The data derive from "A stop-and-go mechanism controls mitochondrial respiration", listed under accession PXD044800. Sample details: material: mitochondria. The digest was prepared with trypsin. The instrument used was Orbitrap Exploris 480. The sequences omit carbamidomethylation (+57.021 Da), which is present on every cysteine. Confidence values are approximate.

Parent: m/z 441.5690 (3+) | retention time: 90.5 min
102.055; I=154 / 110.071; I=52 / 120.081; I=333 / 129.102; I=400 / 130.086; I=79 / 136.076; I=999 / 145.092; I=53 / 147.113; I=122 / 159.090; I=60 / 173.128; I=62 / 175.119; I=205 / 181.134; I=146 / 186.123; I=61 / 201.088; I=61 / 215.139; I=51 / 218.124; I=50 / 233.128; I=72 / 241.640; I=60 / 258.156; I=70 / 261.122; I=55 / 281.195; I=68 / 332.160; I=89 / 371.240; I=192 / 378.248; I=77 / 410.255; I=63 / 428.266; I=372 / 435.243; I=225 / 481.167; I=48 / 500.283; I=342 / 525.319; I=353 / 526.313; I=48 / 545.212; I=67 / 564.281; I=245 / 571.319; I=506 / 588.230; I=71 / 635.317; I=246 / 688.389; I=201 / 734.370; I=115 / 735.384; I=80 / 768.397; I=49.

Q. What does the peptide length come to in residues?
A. 10 residues.

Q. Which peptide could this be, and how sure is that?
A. KWIPYAELM(ox)R (firm, 99%)

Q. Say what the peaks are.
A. 102.055 [E immonium], 136.076 [Y immonium], 159.090 [W immonium], 175.119 [y1], 186.123 [y3-CH4SO^2], 201.088 [int AE], 218.124 [y3^2], 233.128 [int PY-CO], 258.156 [y2-CH4SO], 261.122 [int PY], 332.160 [int PYA], 371.240 [y3-CH4SO], 410.255 [b3-H2O], 428.266 [b3], 435.243 [y3], 500.283 [y4-CH4SO], 525.319 [b4], 564.281 [y4], 571.319 [y5-CH4SO], 635.317 [y5], 688.389 [b5]